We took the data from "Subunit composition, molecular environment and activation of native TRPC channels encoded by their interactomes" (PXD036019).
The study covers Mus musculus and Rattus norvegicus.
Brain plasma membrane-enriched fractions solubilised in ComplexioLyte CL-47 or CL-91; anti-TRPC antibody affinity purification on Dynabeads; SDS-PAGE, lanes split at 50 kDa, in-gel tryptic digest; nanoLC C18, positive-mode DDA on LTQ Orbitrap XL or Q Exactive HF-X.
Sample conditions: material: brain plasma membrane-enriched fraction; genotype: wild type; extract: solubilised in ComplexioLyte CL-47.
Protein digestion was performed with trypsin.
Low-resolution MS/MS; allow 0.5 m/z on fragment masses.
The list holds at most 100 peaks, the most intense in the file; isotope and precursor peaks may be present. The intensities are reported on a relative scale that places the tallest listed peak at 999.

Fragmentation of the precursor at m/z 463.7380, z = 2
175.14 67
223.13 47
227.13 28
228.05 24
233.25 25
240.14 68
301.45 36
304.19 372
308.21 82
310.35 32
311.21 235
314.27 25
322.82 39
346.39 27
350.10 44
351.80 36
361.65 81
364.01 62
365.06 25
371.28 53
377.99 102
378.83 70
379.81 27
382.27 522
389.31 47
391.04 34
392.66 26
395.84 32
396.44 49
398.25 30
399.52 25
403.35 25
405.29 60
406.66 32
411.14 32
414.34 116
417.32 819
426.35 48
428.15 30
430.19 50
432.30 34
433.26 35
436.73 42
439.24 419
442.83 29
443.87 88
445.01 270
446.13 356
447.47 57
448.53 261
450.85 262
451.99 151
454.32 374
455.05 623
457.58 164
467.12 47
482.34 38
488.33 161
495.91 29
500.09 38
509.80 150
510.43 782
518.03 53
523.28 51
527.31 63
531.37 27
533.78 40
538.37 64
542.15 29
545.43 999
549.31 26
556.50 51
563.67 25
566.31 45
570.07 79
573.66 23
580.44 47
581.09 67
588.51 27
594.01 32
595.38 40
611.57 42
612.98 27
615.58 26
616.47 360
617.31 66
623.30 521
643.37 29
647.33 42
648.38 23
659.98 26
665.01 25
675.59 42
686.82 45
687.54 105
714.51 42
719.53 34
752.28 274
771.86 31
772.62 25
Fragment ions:
ion	m/z
y1	175.14
y2	304.19
y3	417.32
y4	488.33
y5	545.43
y6	616.47
y7	687.54
b2	240.14
b3	311.21
b4	382.27
b5	439.24
b6	510.43
b7	623.30
b8	752.28
b2-NH3	223.13
precursor-H2O++	455.05
y6 iso1	617.31
Call: [Gln->pyro-Glu]-QQAAGALER - very high, 99%
Monoisotopic mass: 925.4617 Da
Precursor error: -0.3 ppm
Share of listed intensity explained: 56%
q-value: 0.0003